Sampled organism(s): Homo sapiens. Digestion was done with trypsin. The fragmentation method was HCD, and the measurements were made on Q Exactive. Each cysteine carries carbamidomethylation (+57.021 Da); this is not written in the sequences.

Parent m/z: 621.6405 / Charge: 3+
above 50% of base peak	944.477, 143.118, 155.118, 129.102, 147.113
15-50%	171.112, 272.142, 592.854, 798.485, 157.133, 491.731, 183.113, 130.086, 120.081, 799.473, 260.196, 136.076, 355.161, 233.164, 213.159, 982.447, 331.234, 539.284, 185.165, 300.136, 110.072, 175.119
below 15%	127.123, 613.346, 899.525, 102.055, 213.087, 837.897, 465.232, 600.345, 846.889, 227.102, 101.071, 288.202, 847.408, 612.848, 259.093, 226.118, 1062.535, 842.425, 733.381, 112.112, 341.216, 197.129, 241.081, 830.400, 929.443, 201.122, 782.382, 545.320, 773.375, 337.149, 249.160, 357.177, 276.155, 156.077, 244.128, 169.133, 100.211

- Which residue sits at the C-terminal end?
  K = lysine.

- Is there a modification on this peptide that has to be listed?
  Yep: dioxidation on M8.

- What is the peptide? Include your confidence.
    AVEEEDKM[+31.9898]TPEQLAIK	90%

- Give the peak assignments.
  101.071 imm(Q)
102.055 imm(E)
129.102 y1-H2O
130.086 y1-NH3
143.118 a2
147.113 y1
171.112 b2
260.196 y2
331.234 y3
337.149 int. PEQ-H2O
355.161 int. PEQ
539.284 int. PEQLA
773.375 y13-H2O++
782.382 y13++
798.485 y7
837.897 y14-H2O++
846.889 y14++
899.525 y8
1062.535 y9

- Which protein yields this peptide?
  26S proteasome non-ATPase regulatory subunit 14 (PSMD14, O00487), residues 258 to 273.

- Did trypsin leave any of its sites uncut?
  missed=1; after K7.